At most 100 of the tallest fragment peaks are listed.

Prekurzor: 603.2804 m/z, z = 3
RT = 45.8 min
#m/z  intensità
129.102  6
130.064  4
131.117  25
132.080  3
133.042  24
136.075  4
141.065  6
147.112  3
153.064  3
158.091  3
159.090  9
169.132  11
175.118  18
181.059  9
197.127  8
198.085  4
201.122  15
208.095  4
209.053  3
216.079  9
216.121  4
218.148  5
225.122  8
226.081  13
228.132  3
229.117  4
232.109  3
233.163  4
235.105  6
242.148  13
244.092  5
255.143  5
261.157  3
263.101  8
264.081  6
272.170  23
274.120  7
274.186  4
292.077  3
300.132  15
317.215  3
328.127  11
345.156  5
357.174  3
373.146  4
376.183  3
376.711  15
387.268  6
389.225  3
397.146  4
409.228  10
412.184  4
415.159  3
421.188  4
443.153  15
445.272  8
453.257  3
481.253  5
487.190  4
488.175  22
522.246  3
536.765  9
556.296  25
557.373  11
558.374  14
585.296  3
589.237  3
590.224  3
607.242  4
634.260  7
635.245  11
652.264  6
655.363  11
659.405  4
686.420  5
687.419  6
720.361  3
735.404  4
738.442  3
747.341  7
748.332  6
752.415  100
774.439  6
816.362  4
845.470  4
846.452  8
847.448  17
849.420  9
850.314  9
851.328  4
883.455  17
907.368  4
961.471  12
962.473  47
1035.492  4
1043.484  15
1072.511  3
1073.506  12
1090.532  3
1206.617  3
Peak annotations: 175.118 -> y1, 272.170 -> y2, 409.228 -> y3, 556.296 -> y4, 655.363 -> y5, 752.415 -> y6, 376.711 -> y6^2, 883.455 -> y7, 1043.484 -> y8, 522.246 -> y8^2, 652.264 -> b5, 255.143 -> y2-NH3, 226.081 -> b2-NH3, 373.146 -> b3-NH3, 487.190 -> b4-H2O, 488.175 -> b4-NH3, 634.260 -> b5-H2O, 635.245 -> b5-NH3, 747.341 -> b6-H2O, 748.332 -> b6-NH3, 907.368 -> b7-H2O, 158.091 -> a1, 376.183 -> internal DFL, 421.188 -> internal FLC[Carbamidomethyl], 481.253 -> internal PVFH, 133.042 -> imm. C(cam)
Possible peptides:
- [Carbamidomethyl]-QGFDFLC[Carbamidomethyl]MPVFHPR [40%]
Neutral mass: 1806.819 Da

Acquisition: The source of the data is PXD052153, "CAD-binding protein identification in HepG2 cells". The sample derives from Homo sapiens. Conditions of this sample: strain: HepG2; material: cell lysate; genotype: stable expression of FLAG-tagged CAD; treatment: pull-down with bait FLAG-CAD; extract: anti-FLAG M2 affinity purification, on-bead tryptic digest. Protein digestion was performed with trypsin. Spectra were acquired by HCD fragmentation; the instrument was Q Exactive.